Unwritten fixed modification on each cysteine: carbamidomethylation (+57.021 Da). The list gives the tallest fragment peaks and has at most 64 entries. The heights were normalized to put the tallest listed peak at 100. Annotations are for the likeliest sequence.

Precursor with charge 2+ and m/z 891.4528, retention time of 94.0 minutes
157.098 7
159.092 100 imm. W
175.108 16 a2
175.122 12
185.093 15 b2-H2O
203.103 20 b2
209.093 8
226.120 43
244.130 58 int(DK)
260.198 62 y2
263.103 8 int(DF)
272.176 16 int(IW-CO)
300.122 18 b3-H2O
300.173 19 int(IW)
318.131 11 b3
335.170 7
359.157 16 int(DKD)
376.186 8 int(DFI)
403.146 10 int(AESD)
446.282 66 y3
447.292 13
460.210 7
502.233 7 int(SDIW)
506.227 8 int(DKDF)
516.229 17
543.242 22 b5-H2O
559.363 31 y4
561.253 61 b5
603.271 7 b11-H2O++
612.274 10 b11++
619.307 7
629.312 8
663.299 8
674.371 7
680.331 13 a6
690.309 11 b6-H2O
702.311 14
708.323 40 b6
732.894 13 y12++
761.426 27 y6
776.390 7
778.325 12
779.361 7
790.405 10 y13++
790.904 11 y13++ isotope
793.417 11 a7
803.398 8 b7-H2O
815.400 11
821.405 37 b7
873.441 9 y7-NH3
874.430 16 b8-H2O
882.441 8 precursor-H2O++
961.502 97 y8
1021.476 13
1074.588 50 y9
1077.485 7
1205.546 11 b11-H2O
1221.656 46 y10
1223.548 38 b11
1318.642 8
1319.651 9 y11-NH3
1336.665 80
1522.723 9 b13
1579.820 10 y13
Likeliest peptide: TTDKDFIAESDIWLK (high)
Modifications: none
Theoretical neutral mass: 1780.8883 Da
Error: +1.5 ppm
Bonds covered: 9 of 14
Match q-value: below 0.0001
Neutral mass: 1780.891 Da
Order taken from the database: K4-D5, A8-E9, S10-D11, L14-K15

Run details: Organism: Bombyx mori. Conditions of this sample: material: whole animal; time: pupa, day 3 post-pupation; stage: pupa. Enzyme: trypsin. Instrument and fragmentation method: Orbitrap Exploris 480, HCD.